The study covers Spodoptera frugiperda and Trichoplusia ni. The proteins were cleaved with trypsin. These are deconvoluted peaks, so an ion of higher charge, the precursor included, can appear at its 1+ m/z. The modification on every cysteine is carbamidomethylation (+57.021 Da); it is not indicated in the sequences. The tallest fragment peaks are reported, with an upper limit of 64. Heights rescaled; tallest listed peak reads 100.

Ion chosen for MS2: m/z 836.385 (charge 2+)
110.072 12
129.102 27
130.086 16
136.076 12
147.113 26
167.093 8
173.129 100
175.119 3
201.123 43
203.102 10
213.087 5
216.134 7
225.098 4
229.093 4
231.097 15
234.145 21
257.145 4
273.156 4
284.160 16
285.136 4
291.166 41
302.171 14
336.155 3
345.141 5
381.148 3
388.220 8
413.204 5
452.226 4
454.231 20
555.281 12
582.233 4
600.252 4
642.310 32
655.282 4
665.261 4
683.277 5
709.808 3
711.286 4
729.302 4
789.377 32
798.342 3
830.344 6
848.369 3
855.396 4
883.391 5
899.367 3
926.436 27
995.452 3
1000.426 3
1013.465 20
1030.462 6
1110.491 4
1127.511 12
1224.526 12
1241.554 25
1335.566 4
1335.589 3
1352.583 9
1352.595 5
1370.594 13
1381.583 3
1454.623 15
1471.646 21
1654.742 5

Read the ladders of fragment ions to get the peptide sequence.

Taking the precursor at m/z 836.385 with its charge of 2+, we get a neutral mass of 1670.755 Da.

y series, C-terminal residue first, counted from water plus a proton (19.018):
y1 147.113: +128.095 = K
y2 234.145: +87.032 = S
y3 291.166: +57.021 = G
y4 454.231: +163.065 = Y
y5 555.281: +101.050 = T
y6 642.310: +87.029 = S
y7 789.377: +147.067 = F
y8 926.436: +137.059 = H
y9 1013.465: +87.029 = S
y10 1127.511: +114.046 = N
y11 1241.554: +114.043 = N
y12 1370.594: +129.040 = E
y13 1471.646: +101.052 = T
MH+ minus the last y ion: 200.12 = possibly L/I + S, or T + V

b ions in order from the N-terminus, measured from a proton (1.007):
b2 201.123: +200.116 = possibly L/I + S, or T + V
b3 302.171: +101.048 = T
b 883.391: +581.220 = residues not identified by this step
b 1030.462: +147.071 = F

These singly charged ions give only part of the sequence: {200.116}TENNSHFSTYGSK.

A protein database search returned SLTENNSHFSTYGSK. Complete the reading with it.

200.116 = SL (calculated 200.116)
Calculated mass 1670.754 Da; observed 1670.755 Da.

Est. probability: 99%
Fragment assignments:
  147.113 y1+
  234.145 y2+
  291.166 y3+
  454.231 y4+
  555.281 y5+
  642.310 y6+
  789.377 y7+
  926.436 y8+
  1013.465 y9+
  1127.511 y10+
  1241.554 y11+
  1370.594 y12+
  1471.646 y13+
  201.123 b2+
  302.171 b3+
  883.391 b8+
  1030.462 b9+
  129.102 y1-H2O+
  130.086 y1-NH3+
  216.134 y2-H2O+
  273.156 y3-H2O+
  995.452 y9-H2O+
  1110.491 y10-NH3+
  1224.526 y11-NH3+
  1352.583 y12-H2O+
  1454.623 y13-NH3+
  284.160 b3-H2O+
  413.204 b4-H2O+
  729.302 b7-NH3+
  173.129 a2+
  855.396 a8+
  203.102 internal TE-CO
  213.087 internal TE-H2O
  225.098 internal SH
  229.093 internal NN
  231.097 internal TE
  285.136 internal HF
  336.155 internal FST
  345.141 internal TEN
  110.072 immonium H
  136.076 immonium Y